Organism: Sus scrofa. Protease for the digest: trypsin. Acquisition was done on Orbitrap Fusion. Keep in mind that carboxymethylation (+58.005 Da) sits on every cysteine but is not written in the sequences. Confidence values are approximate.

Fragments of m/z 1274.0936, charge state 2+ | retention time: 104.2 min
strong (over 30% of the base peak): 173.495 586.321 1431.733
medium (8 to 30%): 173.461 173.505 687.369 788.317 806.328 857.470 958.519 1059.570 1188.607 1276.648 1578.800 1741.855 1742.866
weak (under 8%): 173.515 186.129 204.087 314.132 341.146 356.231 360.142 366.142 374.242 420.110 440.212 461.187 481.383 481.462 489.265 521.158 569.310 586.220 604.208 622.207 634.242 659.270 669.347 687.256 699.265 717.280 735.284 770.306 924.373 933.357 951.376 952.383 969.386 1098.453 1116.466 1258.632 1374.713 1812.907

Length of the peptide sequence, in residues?
Residue count: 23.

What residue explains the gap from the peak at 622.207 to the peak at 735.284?
Subtraction gives 113.077, which matches the residue mass of leucine or isoleucine (L/I) (113.084).

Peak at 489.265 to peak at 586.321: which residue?
The peaks are 97.056 apart, matching proline (P) with residue mass 97.053.

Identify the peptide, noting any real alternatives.
TTEECLAYFGVSETTGLTPDQVK (confidence 0.99)

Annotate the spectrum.
586.321 [y5] | 1431.733 [y14] | 1578.800 [y15] | 687.369 [y6] | 1742.866 [y16 isotope] | 788.317 [b7-H2O] | 857.470 [y8] | 1741.855 [y16] | 1059.570 [y10] | 806.328 [b7] | 958.519 [y9] | 1188.607 [y11] | 1812.907 [y17] | 969.386 [b8] | 735.284 [b6] | 1374.713 [y13] | 717.280 [b6-H2O] | 374.242 [y3] | 461.187 [b4] | 622.207 [b5] | 1098.453 [b9-H2O] | 951.376 [b8-H2O] | 341.146 [int(PDQ)] | 521.158 [int(TEEC)] | 360.142 [int(TEE)] | 1116.466 [b9] | 440.212 [int(PDQV)] | 420.110 [int(EEC)] | 314.132 [b3-H2O] | 669.347 [y6-H2O] | 1258.632 [y12-NH3] | 356.231 [y3-H2O] | 489.265 [y4]

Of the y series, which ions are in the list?
y3, y4, y5, y6, y8, y9, y10, y11, y13, y14, y15, y16 and y17.

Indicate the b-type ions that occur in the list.
b4, b5, b6, b7, b8 and b9.